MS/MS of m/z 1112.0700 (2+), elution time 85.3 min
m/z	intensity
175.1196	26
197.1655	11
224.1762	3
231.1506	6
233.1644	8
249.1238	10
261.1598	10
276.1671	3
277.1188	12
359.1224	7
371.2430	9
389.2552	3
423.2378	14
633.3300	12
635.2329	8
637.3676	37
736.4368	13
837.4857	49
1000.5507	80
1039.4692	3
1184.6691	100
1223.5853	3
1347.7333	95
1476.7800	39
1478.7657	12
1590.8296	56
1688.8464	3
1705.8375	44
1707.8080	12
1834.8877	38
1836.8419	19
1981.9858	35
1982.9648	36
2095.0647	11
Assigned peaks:
- y1 +R, 175.1196
- y2 +T, 276.1671
- y3 +F, 423.2378
- y5 +TL, 637.3676
- y6 +V, 736.4368
- y7 +T, 837.4857
- y8 +Y, 1000.5507
- y10 +AL, 1184.6691
- y11 +Y, 1347.7333
- y12 +E, 1476.7800
- y13 +N, 1590.8296
- y14 +D, 1705.8375
- y15 +E, 1834.8877
- y16 +F, 1981.9858
- y17 +L, 2095.0647
- b3 +KLF, 389.2552
- b5 +ED, 633.3300
- b8 +NEY, 1039.4692
- b10 +AL, 1223.5853
- b2-H2O, 224.1762
- b3-H2O, 371.2430
- int(LF-CO), 233.1644
- int(FT), 249.1238
- int(LF), 261.1598
- int(FE), 277.1188
- int(EDN), 359.1224
Top candidate: KLFEDNEYALYTVTLFTR (confidence 0.99)
Mods: none; Calculated monoisotopic mass: 2222.1259 Da; Intensity explained: 87%; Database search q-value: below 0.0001; Precursor neutral mass: 2222.125 Da; Stretches of unproven order: A9-L10, T14-L15

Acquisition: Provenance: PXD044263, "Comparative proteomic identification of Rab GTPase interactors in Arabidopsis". Organism(s): Arabidopsis thaliana. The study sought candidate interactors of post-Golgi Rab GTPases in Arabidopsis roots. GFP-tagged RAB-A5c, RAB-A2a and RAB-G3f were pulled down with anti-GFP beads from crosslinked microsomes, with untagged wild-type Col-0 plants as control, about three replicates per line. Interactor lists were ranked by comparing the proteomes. Sample details: strain: Col-0; material: roots; treatment: naphthyl acetic acid; dose: 5 µM; time: 3 days after treatment (17 days growth); medium: 0.3x Murashige and Skoog, 1% sucrose, liquid; extract: anti-GFP co-immunoprecipitation of crosslinked microsomes. The proteins were cleaved with trypsin. Instrument used: Q Exactive.